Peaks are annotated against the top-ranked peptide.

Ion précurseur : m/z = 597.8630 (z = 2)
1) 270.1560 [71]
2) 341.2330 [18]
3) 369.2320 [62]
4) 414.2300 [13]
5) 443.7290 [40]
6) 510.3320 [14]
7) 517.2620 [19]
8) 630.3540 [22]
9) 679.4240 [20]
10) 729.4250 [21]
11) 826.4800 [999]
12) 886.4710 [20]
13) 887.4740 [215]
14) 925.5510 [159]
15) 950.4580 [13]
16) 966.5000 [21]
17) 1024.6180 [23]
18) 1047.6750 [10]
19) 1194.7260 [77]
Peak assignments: 630.3540 is y5; 729.4250 is y6 +V; 826.4800 is y7 +P; 925.5510 is y8 +V; 1024.6180 is y9 +V; 1047.6750 is b10; 1194.7260 is prec; 679.4240 is internal PVLRNV
Sequence: GLVVPVLRNVE
Confidence in the match: 99%
Elemental formula: C54H95N15O15 | Precursor error: -1.5 ppm | Share of listed intensity explained: 72% | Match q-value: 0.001 | Species: Caenorhabditis elegans | Specificity: one end was not made by the enzyme | Stretches of unproven order: G1-L2, L7-V10

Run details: Biological source: Caenorhabditis elegans. Digestion was done with Glu-C.